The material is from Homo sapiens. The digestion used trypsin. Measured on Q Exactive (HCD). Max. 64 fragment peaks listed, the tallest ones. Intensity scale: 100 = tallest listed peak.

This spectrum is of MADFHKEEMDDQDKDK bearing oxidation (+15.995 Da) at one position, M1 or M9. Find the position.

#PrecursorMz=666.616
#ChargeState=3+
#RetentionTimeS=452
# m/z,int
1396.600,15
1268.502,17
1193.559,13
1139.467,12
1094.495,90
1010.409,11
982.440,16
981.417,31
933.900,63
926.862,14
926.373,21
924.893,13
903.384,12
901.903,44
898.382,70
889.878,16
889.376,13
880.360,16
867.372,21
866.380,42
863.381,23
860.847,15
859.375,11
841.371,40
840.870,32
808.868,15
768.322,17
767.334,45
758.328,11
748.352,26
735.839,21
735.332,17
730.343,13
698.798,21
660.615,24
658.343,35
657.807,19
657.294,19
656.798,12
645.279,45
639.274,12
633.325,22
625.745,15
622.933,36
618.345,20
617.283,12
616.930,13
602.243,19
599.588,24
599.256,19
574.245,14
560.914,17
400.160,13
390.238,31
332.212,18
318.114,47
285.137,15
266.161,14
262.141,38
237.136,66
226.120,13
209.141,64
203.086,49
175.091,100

Agreement with b2 at 203.086, y14++ at 898.382 and y15++ at 933.900 is found for M9 but not for M1. The position is M9, as in MADFHKEEM(ox)DDQDKDK.

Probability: 99%
Peak annotations: 262.141 y2 +DK; 390.238 y3 +K; 633.325 y5 +QD; 748.352 y6 +D; 863.381 y7 +D; 1010.409 y8 +M(ox); 1139.467 y9 +E; 1268.502 y10 +E; 1396.600 y11 +K; 698.798 y11++; 767.334 y12++ +H; 840.870 y13++ +F; 560.914 y13+++; 898.382 y14++ +D; 599.256 y14+++; 933.900 y15++ +A; 622.933 y15+++; 203.086 b2 +MA; 318.114 b3 +D; 602.243 b5 +FH; 730.343 b6 +K; 859.375 b7 +E; 625.745 b10++ +EM(ox)D; 926.373 b15++; 735.332 y12-CH4SO++; 758.328 y12-H2O++; 808.868 y13-CH4SO++; 866.380 y14-CH4SO++; 889.376 y14-H2O++; 901.903 y15-CH4SO++; 924.893 y15-H2O++; 841.371 b7-H2O; 175.091 a2; 574.245 a5; 645.279 precursor-CH4SO+++; 660.615 precursor-H2O+++; 266.161 internal-HK; 285.137 internal-FH; 599.588 y14+++ M+1; 735.839 y12-CH4SO++ M+1; 889.878 y14-H2O++ M+1